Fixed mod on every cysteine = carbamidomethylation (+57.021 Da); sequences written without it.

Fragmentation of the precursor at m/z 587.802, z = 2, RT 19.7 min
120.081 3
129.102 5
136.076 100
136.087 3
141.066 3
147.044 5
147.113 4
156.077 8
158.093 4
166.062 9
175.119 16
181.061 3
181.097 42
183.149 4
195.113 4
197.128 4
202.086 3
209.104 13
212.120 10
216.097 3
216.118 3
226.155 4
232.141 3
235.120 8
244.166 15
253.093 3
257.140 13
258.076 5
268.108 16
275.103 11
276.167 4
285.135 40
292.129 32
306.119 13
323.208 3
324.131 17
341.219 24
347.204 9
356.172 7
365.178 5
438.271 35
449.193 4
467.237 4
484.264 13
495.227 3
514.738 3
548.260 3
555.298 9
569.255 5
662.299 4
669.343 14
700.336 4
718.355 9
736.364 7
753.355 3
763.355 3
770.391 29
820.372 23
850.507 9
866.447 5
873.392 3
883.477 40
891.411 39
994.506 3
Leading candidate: YQLTNAHATR - 0.99
Modifications: none
Formula: C50H79N17O16
Calculated mass: 1173.5891 Da
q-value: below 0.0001
Species: Proteus mirabilis
Assigned peaks: 136.08 imm. Y, 158.09 y1-NH3+, 175.12 y1+, 275.10 b2-NH3+, 276.17 y2+, 292.13 b2+, 347.20 y3+, 467.24 y4-NH3+, 484.26 y4+, 555.30 y5+, 669.34 y6+, 770.39 y7+, 866.45 y8-NH3+, 883.48 y8+, 994.51 y9-NH3+
Probably co-isolated: FHAGTNVGCGR, charge 2, m/z 588.27; its peaks: 232.14 y2+, 285.14 b2+, 356.17 b3+, 449.19 y4+, 548.26 y5+, 763.36 y7+, 820.37 y8+, 891.41 y9+

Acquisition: The study covers Candida albicans and Proteus mirabilis HI4320. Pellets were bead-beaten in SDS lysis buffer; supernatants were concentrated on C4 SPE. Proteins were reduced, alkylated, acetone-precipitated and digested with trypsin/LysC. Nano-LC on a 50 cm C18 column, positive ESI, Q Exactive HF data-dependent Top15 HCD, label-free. Recorded for this sample: strain: HI4320; medium: KBM cell culture medium; treatment: none (unconditioned medium); time: 5 h. Digested with trypsin. Recorded on Q Exactive HF.